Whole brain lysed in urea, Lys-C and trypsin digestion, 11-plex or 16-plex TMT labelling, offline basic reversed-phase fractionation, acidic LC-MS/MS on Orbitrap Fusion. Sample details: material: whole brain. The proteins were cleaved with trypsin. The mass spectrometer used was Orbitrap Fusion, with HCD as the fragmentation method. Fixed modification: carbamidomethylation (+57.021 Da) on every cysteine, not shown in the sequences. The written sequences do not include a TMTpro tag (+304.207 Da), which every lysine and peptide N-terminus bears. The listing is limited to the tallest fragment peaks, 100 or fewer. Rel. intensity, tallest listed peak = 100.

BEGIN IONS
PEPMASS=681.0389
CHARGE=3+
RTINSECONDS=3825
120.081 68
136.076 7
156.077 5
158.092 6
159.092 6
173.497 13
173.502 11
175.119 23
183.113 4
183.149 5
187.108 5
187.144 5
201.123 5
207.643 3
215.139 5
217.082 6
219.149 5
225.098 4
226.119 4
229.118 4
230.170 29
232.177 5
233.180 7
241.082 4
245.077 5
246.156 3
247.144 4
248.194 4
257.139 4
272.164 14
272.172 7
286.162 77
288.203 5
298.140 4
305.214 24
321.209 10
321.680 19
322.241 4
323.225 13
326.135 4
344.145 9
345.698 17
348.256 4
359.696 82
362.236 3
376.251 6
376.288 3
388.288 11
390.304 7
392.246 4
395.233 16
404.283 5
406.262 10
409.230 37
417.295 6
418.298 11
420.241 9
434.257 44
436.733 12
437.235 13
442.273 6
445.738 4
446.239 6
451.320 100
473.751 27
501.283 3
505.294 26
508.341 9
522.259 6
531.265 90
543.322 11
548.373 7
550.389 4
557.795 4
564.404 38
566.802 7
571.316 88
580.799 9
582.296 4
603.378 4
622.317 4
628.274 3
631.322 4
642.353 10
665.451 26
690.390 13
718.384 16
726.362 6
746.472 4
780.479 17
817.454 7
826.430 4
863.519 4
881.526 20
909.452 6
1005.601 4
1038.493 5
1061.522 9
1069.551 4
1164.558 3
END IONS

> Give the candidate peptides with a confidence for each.
- EHFVEDVTDTLK (0.99)

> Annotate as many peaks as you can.
120.081,imm F
183.113,internal VT-H2O
187.144,internal TL-CO
201.123,internal VT
215.139,internal TL
217.082,internal TD
219.149,internal FV-CO
229.118,internal VE
245.077,internal ED
247.144,internal FV
286.162,b2^2
305.214,intact tag
326.135,internal VED-H2O
344.145,internal VED
359.696,b3^2
406.262,a1
409.230,b4^2
434.257,b1
451.320,y1
473.751,b5^2
522.259,b6-H2O^2
531.265,b6^2
543.322,a2
564.404,y2
571.316,b2
580.799,b7^2
622.317,b8-H2O^2
631.322,b8^2
665.451,y3
690.390,a3
718.384,b3
780.479,y4
817.454,b4
863.519,y5-H2O
881.526,y5
1061.522,b6

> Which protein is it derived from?
ArfGAP with RhoGAP domain, ankyrin repeat and PH domain 3 (Arap3, A0A0G2JUX2), residues 968 to 979.